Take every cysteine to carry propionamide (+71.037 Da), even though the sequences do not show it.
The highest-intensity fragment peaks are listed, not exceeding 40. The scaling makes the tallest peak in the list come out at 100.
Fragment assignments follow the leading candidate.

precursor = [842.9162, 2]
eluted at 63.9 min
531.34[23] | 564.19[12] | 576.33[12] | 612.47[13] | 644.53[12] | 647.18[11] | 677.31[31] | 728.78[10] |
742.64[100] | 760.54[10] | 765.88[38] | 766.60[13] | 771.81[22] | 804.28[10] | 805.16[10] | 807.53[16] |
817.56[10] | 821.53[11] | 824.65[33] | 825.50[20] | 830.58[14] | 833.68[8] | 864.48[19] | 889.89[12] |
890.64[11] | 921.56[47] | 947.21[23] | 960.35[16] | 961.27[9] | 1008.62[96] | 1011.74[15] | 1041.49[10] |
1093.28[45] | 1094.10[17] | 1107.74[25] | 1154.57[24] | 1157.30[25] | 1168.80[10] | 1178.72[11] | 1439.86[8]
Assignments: 531.34: y4, 644.53: y5, 677.31: b6, 807.53: y6, 821.53: b8, 864.48: y7, 921.56: y8, 1008.62: y9, 1041.49: b10, 1107.74: y10, 1154.57: b11, 1178.72: y11
Matches:
1. IDYDAVSGGYIWVAR, probability 0.99
Modified residues: none
Formula: C78H113N19O23
Mass error: -4.6 ppm
Matched intensity: 38%
Cleavages seen: 8 of 14
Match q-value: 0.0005
Precursor neutral mass: 1683.818 Da
Residues the ladder does not order: I1-D4, W12-R15

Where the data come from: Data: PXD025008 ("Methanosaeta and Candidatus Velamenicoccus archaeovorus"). Sample conditions: run type: fraction series; organism: Methanosaeta and Candidatus Velamenicoccus archaeovorus (enrichment culture); material: cells; medium: methanogenic medium with limonene as carbon source; fraction: gel slice 10. The peptides come from proteins digested with trypsin. Tandem mass spectra were obtained on LTQ Orbitrap Velos by means of CID fragmentation. The fragment scans are low resolution (about ±0.5 m/z).